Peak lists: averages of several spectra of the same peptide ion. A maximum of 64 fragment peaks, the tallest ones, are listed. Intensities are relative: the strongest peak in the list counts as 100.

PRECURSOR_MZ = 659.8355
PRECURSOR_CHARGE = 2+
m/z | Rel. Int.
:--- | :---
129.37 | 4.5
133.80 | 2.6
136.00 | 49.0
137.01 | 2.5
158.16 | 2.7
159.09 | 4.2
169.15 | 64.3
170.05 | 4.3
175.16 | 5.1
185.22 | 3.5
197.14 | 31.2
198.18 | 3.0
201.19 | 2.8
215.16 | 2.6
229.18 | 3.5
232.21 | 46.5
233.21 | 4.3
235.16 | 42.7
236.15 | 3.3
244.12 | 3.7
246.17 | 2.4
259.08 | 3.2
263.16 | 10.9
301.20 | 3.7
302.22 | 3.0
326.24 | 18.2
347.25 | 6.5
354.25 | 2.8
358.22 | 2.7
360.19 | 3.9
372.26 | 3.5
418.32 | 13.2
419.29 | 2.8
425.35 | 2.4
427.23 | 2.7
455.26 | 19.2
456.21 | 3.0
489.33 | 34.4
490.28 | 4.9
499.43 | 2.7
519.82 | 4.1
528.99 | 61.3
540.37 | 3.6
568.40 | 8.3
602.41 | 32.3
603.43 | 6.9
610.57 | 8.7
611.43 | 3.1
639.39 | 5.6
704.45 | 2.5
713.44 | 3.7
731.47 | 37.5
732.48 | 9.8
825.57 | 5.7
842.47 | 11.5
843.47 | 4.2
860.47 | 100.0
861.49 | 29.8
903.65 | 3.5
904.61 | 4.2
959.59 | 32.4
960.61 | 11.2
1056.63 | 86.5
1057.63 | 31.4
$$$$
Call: VYPVEELAADGR 0.99
Modified residues: none
Marked peaks: 136.00 is imm. Y, 158.16 is y1-NH3, 175.16 is y1, 215.16 is y2-NH3, 232.21 is y2, 235.16 is a2, 263.16 is b2, 347.25 is y3, 360.19 is b3, 418.32 is y4, 419.29 is y4 isotope, 489.33 is y5, 490.28 is y5 isotope, 528.99 is y10^2, 602.41 is y6, 603.43 is y6 isotope, 610.57 is y11^2, 713.44 is y7-H2O, 731.47 is y7, 732.48 is y7 isotope, 842.47 is y8-H2O, 860.47 is y8, 861.49 is y8 isotope, 959.59 is y9, 960.61 is y9 isotope, 1056.63 is y10, 1057.63 is y10 isotope

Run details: Derived from Zea mays. Frag. method: HCD. Expect fragment mass errors of up to 0.5 m/z.